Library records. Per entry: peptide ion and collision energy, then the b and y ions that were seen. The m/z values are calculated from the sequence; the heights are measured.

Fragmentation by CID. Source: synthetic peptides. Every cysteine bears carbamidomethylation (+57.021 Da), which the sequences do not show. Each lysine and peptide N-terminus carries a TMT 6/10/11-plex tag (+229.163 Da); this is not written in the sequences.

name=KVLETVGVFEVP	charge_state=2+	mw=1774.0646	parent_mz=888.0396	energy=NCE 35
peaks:
#1 830.508; 999 (b11^2+)
#2 780.974; 849 (b10^2+)
#3 642.918; 210 (b8^2+)
#4 716.452; 130 (b9^2+)
#5 593.384; 70 (b7^2+)
#6 564.873; 30 (b6^2+)
#7 1284.829; 30 (b8)
#8 1128.739; 20 (b6)
#9 928.623; 10 (b4)

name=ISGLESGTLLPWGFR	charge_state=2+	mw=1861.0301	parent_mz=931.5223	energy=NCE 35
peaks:
#1 1200.704; 999 (b10)
#2 662.341; 909 (y5)
#3 1519.790; 609 (y14)
#4 1133.610; 589 (y10)
#5 1087.620; 559 (b9)
#6 729.434; 490 (b5)
#7 1262.653; 280 (y11)
#8 974.536; 250 (b8)
#9 1432.758; 250 (y13)
#10 600.392; 240 (b4)
#11 775.425; 230 (y6)
#12 1046.578; 220 (y9)
#13 487.308; 200 (b3)
#14 343.254; 180 (b1)
#15 816.466; 170 (b6)
#16 430.286; 130 (b2)
#17 888.509; 130 (y7)
#18 873.488; 100 (b7)
#19 1375.737; 80 (y12)
#20 989.557; 70 (y8)
#21 1687.926; 70 (b14)
#22 379.209; 40 (y3)
#23 565.288; 40 (y4)
#24 1483.836; 40 (b12)
#25 1540.857; 20 (b13)
#26 1297.756; 10 (b11)

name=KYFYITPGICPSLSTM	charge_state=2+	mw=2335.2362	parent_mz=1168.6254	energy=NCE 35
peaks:
#1 1274.755; 999 (b6)
#2 1062.496; 679 (y10)
#3 1541.913; 470 (b9)
#4 851.476; 360 (b10^2+)
#5 1060.623; 350 (b4)
#6 1701.944; 280 (b10)
#7 1043.576; 230 (b14^2+)
#8 1173.707; 200 (b5)
#9 635.307; 190 (y6)
#10 943.518; 170 (b12^2+)
#11 1000.060; 170 (b13^2+)
#12 795.338; 140 (y7)
#13 771.460; 130 (b9^2+)
#14 897.560; 120 (b3)
#15 587.428; 90 (b1)
#16 714.918; 80 (b8^2+)
#17 1428.829; 70 (b8)
#18 1094.100; 60 (b15^2+)
#19 750.491; 50 (b2)
#20 1276.628; 50 (y12)
#21 900.002; 20 (b11^2+)
#22 965.443; 20 (y9)
#23 908.422; 10 (y8)
#24 1439.691; 10 (y13)

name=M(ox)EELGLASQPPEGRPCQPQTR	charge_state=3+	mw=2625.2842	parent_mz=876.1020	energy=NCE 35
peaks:
#1 854.913; 999 (y15^2+)
#2 550.275; 20 (y9^2+)
#3 996.508; 20 (y18^2+)
#4 1204.608; 20 (b9)
#5 711.849; 10 (y12^2+)
#6 1061.029; 10 (y19^2+)

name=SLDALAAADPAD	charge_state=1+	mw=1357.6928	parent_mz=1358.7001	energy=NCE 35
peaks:
#1 1057.573; 999 (b9)
#2 800.472; 190 (b6)
#3 871.509; 180 (b7)
#4 942.546; 170 (b8)
#5 545.313; 150 (b3)
#6 729.434; 140 (b5)
#7 616.350; 80 (b4)
#8 1225.663; 50 (b11)
#9 1154.625; 10 (b10)

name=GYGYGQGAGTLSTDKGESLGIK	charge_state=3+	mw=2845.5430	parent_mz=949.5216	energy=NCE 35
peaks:
#1 932.561; 999 (y7)
#2 1557.738; 940 (b14)
#3 376.276; 676 (y1)
#4 746.497; 587 (y5)
#5 912.441; 529 (b7)
#6 1236.145; 470 (b21^2+)
#7 855.420; 441 (b6)
#8 546.381; 411 (y3)
#9 1051.034; 411 (b17^2+)
#10 996.573; 382 (y16^2+)
#11 670.340; 323 (b4)
#12 904.032; 323 (y13^2+)
#13 727.361; 294 (b5)
#14 853.509; 294 (y12^2+)
#15 659.465; 264 (y4)
#16 983.478; 264 (b8)
#17 1089.113; 264 (y18^2+)
#18 1254.632; 264 (b11)
#19 1280.687; 264 (y21^2+)
#20 489.360; 206 (y2)
#21 968.062; 206 (y15^2+)
#22 1060.602; 206 (y17^2+)
#23 1199.155; 206 (y20^2+)
#24 1289.819; 206 (y8)
#25 507.276; 176 (b3)
#26 702.927; 176 (y9^2+)
#27 986.512; 176 (b16^2+)
#28 1040.500; 176 (b9)
#29 1151.092; 147 (b19^2+)
#30 450.255; 118 (b2)
#31 1094.550; 118 (b18^2+)
#32 1341.664; 118 (b12)
#33 796.967; 88 (y11^2+)
#34 958.002; 88 (b15^2+)
#35 1141.548; 88 (b10)
#36 1404.846; 88 (y9)
#37 1442.711; 88 (b13)
#38 1592.926; 88 (y11)
#39 287.192; 59 (b1)
#40 1505.894; 59 (y10)
#41 330.236; 29 (y4^2+)
#42 1706.010; 29 (y12)

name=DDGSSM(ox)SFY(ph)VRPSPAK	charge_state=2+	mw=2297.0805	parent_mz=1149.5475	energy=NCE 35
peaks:
#1 460.224; 999 (b2)
#2 919.939; 749 (y14^2+)
#3 977.453; 649 (y15^2+)
#4 1838.871; 649 (y14)
#5 884.552; 370 (y6)
#6 728.450; 310 (y5)
#7 544.366; 260 (y3)
#8 1072.445; 260 (b8)
#9 345.197; 200 (b1)
#10 1226.650; 200 (y8)
#11 1953.898; 200 (y15)
#12 983.620; 170 (y7)
#13 1414.544; 160 (b10)
#14 838.345; 150 (b6)
#15 1460.750; 130 (y10)
#16 376.276; 120 (y1)
#17 1570.645; 100 (b11)
#18 691.310; 80 (b5)
#19 1922.819; 80 (b15)
#20 604.278; 70 (b4)
#21 1315.475; 70 (b9)
#22 925.377; 60 (b7)
#23 1373.718; 60 (y9)
#24 891.428; 50 (y13^2+)
#25 1694.818; 50 (y12)
#26 447.313; 40 (y2)
#27 517.246; 40 (b3)
#28 730.879; 40 (y10^2+)
#29 847.912; 40 (y12^2+)
#30 961.913; 40 (b15^2+)
#31 1607.785; 40 (y11)
#32 631.398; 30 (y4)
#33 926.395; 30 (b14^2+)
#34 1781.849; 30 (y13)
#35 687.363; 20 (y9^2+)
#36 804.396; 20 (y11^2+)
#37 877.868; 20 (b13^2+)
#38 1851.782; 10 (b14)

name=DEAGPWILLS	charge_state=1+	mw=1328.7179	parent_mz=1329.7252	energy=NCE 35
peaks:
#1 1111.599; 999 (b8)
#2 998.514; 979 (b7)
#3 1224.683; 799 (b9)
#4 885.430; 609 (b6)
#5 602.298; 180 (b4)
#6 545.277; 130 (b3)
#7 474.240; 90 (b2)
#8 699.351; 50 (b5)
#9 856.493; 10 (y8)

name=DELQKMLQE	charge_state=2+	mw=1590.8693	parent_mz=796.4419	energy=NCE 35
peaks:
#1 722.915; 999 (b8^2+)
#2 658.886; 500 (b7^2+)
#3 602.344; 360 (b6^2+)
#4 536.824; 220 (b5^2+)
#5 474.240; 120 (b2)
#6 345.197; 110 (b1)
#7 715.382; 100 (b4)
#8 877.501; 100 (y5)
#9 1118.644; 100 (y7)
#10 1247.687; 100 (y8)
#11 1005.560; 70 (y6)
#12 587.324; 60 (b3)
#13 1072.640; 40 (b5)
#14 1316.765; 40 (b7)
#15 1203.681; 30 (b6)

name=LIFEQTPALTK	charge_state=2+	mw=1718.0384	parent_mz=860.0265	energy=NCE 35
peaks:
#1 758.497; 999 (y5)
#2 961.556; 579 (b6)
#3 1263.715; 380 (y9)
#4 732.449; 370 (b4)
#5 456.338; 320 (b2)
#6 343.254; 310 (b1)
#7 603.407; 260 (b3)
#8 1376.799; 220 (y10)
#9 376.276; 210 (y1)
#10 987.604; 210 (y7)
#11 477.323; 190 (y2)
#12 1116.646; 190 (y8)
#13 1242.729; 120 (b9)
#14 1129.646; 90 (b8)
#15 590.407; 70 (y3)
#16 1343.777; 70 (b10)
#17 661.445; 50 (y4)
#18 430.276; 20 (y6^2+)
#19 558.827; 20 (y8^2+)
#20 688.903; 20 (y10^2+)
#21 1058.608; 20 (b7)
#22 632.361; 10 (y9^2+)